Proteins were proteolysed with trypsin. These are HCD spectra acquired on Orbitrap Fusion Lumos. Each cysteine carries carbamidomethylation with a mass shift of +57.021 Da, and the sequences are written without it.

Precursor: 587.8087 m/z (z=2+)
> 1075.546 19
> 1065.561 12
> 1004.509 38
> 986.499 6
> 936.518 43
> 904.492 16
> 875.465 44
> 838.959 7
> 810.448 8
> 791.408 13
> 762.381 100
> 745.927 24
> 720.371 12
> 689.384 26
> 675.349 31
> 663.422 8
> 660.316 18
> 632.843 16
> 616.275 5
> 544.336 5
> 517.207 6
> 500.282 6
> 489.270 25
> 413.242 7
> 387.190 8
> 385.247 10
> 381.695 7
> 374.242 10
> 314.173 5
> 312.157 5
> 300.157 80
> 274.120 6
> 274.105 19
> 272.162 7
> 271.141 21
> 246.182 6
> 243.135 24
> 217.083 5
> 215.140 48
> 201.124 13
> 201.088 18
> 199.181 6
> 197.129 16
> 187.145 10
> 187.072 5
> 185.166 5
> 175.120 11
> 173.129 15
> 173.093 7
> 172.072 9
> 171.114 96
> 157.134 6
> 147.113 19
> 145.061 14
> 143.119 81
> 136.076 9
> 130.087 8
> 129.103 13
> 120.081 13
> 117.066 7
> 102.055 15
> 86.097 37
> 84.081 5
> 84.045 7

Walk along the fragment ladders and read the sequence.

A neutral mass of 1173.603 Da follows from the precursor at m/z 587.8087 with charge 2+.

In the y series, reading runs from the C-terminus and begins at water plus a proton (19.018):
y1 147.113: +128.095 = K
y2 246.182: +99.069 = V
y3 374.242: +128.060 = Q
y4 489.270: +115.028 = D
y5 675.349: +186.079 = W
y6 762.381: +87.032 = S
y7 875.465: +113.084 = L/I
y8 1004.509: +129.044 = E
y9 1075.546: +71.037 = A
From the last y ion up to MH+: 99.06 = V

b series, reading in from the N-terminus, initial value a proton (1.007):
b2 171.114: +170.107 = possibly A + V, or G + L/I (order not shown)
b3 300.157: +129.043 = E
b4 413.242: +113.085 = L/I

The spectrum is assigned to VAEISWDQVK, calculated mass 1173.603 Da. Caveat: nothing in these steps tells L from I.

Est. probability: 99%
Annotation:
mz,ion
84.05,immonium E-H2O
84.08,immonium K-NH3
86.10,immonium L/I
102.06,immonium E
129.10,y1-H2O+
130.09,y1-NH3+
143.12,a2+
147.11,y1+
171.11,b2+
173.09,int(AE-CO)
173.13,int(IS-CO)
201.09,int(AE)
201.12,int(IS)
215.14,int(EI-CO)
243.14,int(EI)
246.18,y2+
272.16,a3+
274.12,int(SW)
300.16,b3+
314.17,int(AEI)
374.24,y3+
381.70,y6++
385.25,a4+
413.24,b4+
489.27,y4+
517.21,int(SWDQ)
675.35,y5+
762.38,y6+
875.47,y7+
986.50,y8-H2O+
1004.51,y8+
1075.55,y9+